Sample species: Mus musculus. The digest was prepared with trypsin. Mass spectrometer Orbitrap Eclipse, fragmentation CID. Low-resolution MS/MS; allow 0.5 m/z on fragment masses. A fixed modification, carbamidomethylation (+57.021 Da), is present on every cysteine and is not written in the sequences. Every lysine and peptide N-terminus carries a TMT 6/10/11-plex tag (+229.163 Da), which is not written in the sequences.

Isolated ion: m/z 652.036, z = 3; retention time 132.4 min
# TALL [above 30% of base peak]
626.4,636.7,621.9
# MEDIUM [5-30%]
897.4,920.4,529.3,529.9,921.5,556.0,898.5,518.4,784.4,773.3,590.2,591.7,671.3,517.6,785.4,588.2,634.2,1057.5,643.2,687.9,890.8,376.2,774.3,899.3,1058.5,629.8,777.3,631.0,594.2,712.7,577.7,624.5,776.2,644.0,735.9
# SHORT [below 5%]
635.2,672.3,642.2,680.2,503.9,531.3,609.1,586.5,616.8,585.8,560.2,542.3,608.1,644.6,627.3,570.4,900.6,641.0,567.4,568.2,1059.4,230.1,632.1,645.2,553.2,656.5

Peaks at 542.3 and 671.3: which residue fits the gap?
A difference of 129.0 is observed; it matches glutamate (E), residue mass 129.0.

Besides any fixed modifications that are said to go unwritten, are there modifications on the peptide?
Modifications to report: none.

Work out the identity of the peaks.
773.3 (y6), 920.4 (y7), 1057.5 (y8), 529.3 (y8^2), 585.8 (y9^2), 642.2 (y10^2), 542.3 (b3), 671.3 (b4), 784.4 (b5), 897.4 (b6), 517.6 (b7^2), 591.7 (b8^2), 643.2 (a4), 672.3 (b4 isotope), 774.3 (y6 isotope), 785.4 (b5 isotope), 898.5 (b6 isotope), 1058.5 (y8 isotope)

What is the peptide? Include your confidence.
LAQELIHFELQVER
Match confidence: 0.99

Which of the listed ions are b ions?
b3, b4, b5, b6, b7 and b8.

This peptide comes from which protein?
Rho GTPase-activating protein 44 (Arhgap44, Q5SSM3), residues 105 to 118.